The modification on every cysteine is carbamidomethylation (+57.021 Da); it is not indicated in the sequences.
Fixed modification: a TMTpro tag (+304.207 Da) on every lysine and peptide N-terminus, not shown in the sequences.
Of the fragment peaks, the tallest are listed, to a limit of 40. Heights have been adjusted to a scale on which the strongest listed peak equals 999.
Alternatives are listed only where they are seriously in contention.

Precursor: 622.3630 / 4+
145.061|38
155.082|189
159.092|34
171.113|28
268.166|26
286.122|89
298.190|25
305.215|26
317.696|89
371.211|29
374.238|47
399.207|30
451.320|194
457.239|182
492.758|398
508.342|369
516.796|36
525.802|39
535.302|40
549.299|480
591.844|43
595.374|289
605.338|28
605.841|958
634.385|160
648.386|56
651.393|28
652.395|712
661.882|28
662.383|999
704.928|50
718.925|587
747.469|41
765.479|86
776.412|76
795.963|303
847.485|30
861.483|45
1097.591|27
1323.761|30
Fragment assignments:
451.320	y1 +K
508.342	y2 +G
595.374	y3 +S
298.190	y3++
652.395	y4 +G
765.479	y5 +L
525.802	y8++ +PGM
776.412	b5
457.239	b6++ +H
492.758	b7++ +A
1097.591	b8 +I
549.299	b8++
605.841	b9++ +L
1323.761	b10 +L
662.383	b10++
718.925	b11++ +L
795.963	b13++ +PG
861.483	b14++ +M
634.385	y4-H2O
317.696	y4-H2O++
747.469	y5-H2O
374.238	y5-H2O++
516.796	y8-H2O++
145.061	GS internal
155.082	PG internal
171.113	LG internal
268.166	LPG internal
286.122	PGM internal
399.207	LPGM internal
305.215	whole tag
Assignment: VGEGEHAILLLPGMLGSGK [99%]
Modified residues: only the fixed ones
Molecular formula: C99[13C]14H190N24[15N]4O31S
Share of listed intensity explained: 95%
From protein: Serine hydrolase BPHL (Bphl, Q8R164)
Location: 56-74
Organism: Mus musculus
Measured neutral mass: 2485.423 Da

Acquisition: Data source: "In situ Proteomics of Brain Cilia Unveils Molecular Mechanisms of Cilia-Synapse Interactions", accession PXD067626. Sample organism: Mus musculus. Sample conditions: extract: streptavidin-enriched biotinylated proteins; fraction: fraction 8. Proteins were digested with trypsin. Note that fragmentation was by HCD.